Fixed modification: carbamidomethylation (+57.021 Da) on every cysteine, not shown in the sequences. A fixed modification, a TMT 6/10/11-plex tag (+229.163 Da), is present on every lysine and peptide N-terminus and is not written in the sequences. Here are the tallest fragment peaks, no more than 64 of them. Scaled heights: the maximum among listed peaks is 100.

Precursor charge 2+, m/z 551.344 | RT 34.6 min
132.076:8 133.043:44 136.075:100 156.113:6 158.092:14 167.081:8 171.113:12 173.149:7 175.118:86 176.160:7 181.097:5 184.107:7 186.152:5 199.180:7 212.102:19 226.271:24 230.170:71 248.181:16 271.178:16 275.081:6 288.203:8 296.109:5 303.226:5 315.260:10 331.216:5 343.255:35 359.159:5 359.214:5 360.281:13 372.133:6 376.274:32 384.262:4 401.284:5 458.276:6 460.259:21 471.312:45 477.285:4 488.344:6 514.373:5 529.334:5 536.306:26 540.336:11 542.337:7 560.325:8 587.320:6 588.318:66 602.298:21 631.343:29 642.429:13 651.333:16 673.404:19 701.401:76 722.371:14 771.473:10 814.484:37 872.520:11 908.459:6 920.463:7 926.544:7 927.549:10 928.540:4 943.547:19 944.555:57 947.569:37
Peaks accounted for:
mz,ion
175.118,y1 +R
288.203,y2 +I
401.284,y3 +I
514.373,y4 +L
642.429,y5 +Q
771.473,y6 +E
331.216,b1 +T
460.259,b2 +E
588.318,b3 +Q
701.401,b4 +L
814.484,b5 +I
158.092,y1-NH3
271.178,y2-NH3
384.262,y3-NH3
303.226,a1
560.325,a3
673.404,a4
542.337,p-H2O 2+
230.170,tag ion
Sequence: TEQLIIR (confidence 99%)
PTMs: only the fixed ones
Molecular formula: C46[13C]4H89N12[15N]O14
Intensity explained: 39%
Bonds covered: 6 of 6
Protein match: NPC intracellular cholesterol transporter 1 (NPC1, O15118)
Location: 405-411
Species: Homo sapiens
Stretches of unproven order: none

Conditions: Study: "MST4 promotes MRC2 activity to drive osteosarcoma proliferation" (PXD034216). Taxon: Homo sapiens. Experimental condition: strain: SaOS-2; material: osteosarcoma cells; tmt mix: MST4 overexpression and empty vector control, three replicates each. For digestion, trypsin was used. Tandem mass spectra were obtained on Orbitrap Fusion by means of HCD fragmentation.